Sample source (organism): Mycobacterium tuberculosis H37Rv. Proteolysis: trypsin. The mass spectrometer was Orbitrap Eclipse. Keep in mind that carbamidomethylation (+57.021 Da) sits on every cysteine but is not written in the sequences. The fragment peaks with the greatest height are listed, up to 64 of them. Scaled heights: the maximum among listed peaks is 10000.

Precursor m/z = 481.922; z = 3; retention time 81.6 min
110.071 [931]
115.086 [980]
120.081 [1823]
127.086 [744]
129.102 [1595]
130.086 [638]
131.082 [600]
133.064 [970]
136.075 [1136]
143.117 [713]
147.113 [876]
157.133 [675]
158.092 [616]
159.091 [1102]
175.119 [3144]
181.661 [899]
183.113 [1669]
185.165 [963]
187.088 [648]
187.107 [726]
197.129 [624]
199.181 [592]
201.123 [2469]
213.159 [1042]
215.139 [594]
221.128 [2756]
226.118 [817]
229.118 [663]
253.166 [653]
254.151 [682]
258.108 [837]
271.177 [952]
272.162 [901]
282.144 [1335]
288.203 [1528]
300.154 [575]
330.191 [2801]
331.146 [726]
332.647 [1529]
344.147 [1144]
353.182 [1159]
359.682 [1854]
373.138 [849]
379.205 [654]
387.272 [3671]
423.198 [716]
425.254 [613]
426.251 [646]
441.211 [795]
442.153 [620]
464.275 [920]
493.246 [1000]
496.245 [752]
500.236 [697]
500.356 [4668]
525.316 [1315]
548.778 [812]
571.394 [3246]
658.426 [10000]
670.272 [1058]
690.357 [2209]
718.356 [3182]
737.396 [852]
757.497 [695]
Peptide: VEDVLGLPQNTMK (good)
PTMs: none | Formula: C62H106N16O21S | Bond coverage: 6 of 12 | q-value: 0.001 | Residues the ladder does not order: V1-E2, V4-L7, P8-Q9, T11-M12
Peaks accounted for:
* 147.113 = y_1
* 379.205 = y_3
* 493.246 = y_4
* 718.356 = y_6
* 359.682 = y_6^2+
* 229.118 = b_2
* 344.147 = b_3
* 129.102 = y_1-18
* 130.086 = y_1-17
* 201.123 = a_2
Likely also present: EVAADDSVSAIVLR [z=3] - y_1 175.119, y_2 288.203, b_3 300.154, y_3 387.272, y_4 500.356, y_5 571.394, y_6 658.426, y_7 757.497